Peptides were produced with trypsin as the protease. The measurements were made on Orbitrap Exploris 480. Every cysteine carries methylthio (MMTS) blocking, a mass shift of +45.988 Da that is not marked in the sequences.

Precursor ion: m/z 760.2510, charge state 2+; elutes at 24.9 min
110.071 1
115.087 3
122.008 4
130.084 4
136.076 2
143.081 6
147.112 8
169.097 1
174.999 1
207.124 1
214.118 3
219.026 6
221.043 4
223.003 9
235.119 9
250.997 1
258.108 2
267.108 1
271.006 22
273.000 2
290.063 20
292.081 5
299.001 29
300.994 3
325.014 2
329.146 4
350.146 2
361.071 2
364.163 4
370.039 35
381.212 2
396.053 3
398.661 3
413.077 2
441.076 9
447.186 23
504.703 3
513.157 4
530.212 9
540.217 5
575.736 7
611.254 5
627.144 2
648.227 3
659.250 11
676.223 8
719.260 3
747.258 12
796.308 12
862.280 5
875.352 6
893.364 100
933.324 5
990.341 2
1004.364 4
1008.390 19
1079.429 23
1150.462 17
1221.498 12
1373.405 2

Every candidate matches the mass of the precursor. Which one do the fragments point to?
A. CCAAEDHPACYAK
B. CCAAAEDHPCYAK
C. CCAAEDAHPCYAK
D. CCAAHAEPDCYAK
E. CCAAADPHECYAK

CCAAADPHECYAK, labeled E. Per candidate, the matched b and y ions number 13 for A, 15 for B, 13 for C, 13 for D and 21 for E.

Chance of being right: 0.99
Marked peaks: 147.112 = y1, 381.212 = y3, 530.212 = y4, 659.250 = y5, 796.308 = y6, 398.661 = y6++, 893.364 = y7, 447.186 = y7++, 1008.390 = y8, 504.703 = y8++, 1079.429 = y9, 540.217 = y9++, 1150.462 = y10, 575.736 = y10++, 1221.498 = y11, 611.254 = y11++, 299.001 = b2, 370.039 = b3, 441.076 = b4, 627.144 = b6, 1373.405 = b12, 130.084 = y1-NH3, 875.352 = y7-H2O, 122.008 = a1, 271.006 = a2, 115.087 = int. AA-CO, 143.081 = int. AA, 207.124 = int. PH-CO, 214.118 = int. AAA, 221.043 = int. CA, 235.119 = int. PH, 258.108 = int. AAD, 267.108 = int. HE, 329.146 = int. AAAD, 350.146 = int. DPH, 364.163 = int. PHE, 513.157 = int. PHEC, 676.223 = int. PHECY, 747.258 = int. PHECYA, 110.071 = Imm-H, 136.076 = Imm-Y